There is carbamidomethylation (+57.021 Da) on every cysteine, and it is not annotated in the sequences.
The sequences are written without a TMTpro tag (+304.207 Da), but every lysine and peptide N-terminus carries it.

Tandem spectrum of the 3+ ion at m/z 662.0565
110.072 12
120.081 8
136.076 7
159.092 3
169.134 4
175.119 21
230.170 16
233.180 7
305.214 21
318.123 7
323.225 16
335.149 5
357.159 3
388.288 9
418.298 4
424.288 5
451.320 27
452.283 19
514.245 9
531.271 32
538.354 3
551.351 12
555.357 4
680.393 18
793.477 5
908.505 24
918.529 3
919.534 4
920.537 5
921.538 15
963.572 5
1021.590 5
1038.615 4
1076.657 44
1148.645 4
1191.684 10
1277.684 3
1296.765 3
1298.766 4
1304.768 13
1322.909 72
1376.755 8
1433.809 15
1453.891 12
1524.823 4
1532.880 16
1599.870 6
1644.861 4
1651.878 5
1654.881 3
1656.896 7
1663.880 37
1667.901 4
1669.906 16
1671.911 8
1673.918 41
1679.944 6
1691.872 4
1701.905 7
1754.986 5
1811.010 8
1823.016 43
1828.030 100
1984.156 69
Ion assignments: 175.119 (y1 +R) | 335.149 (y2 +C) | 531.271 (y4 +PV) | 963.572 (y5 +K) | 1076.657 (y6 +L) | 1191.684 (y7 +D) | 1304.768 (y8 +I) | 1433.809 (y9 +E) | 1532.880 (y10 +V) | 452.283 (b1 +F) | 551.351 (b2 +V) | 680.393 (b3 +E) | 793.477 (b4 +I) | 908.505 (b5 +D) | 1021.590 (b6 +L) | 1453.891 (b7 +K) | 318.123 (y2-NH3) | 514.245 (y4-NH3) | 424.288 (a1) | 1984.156 (parent) | 357.159 (internal-PVC) | 120.081 (Imm-F) | 305.214 (tag ion)
Best candidate: FVEIDLKPVCR [confident]
PTMs: only the fixed ones
Precursor error: +0.2 ppm
Backbone bonds with an ion: 9 of 10
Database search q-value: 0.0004
Measured neutral mass: 1983.148 Da
Stretches of unproven order: P8-V9

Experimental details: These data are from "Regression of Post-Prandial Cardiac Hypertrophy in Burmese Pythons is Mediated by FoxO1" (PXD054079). Source organism: Python bivittatus. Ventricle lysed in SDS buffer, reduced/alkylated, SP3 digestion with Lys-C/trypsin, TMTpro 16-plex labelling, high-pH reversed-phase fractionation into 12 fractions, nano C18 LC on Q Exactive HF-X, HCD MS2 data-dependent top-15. Conditions of this sample: material: heart ventricle tissue; mixed: pooled feeding timepoints (TMT multiplex). Proteins were subjected to digestion with trypsin. Mass spectrometer: Q Exactive HF-X. Peaks come from MaxQuant's processed lists, in which most multiply charged fragments are given as 1+.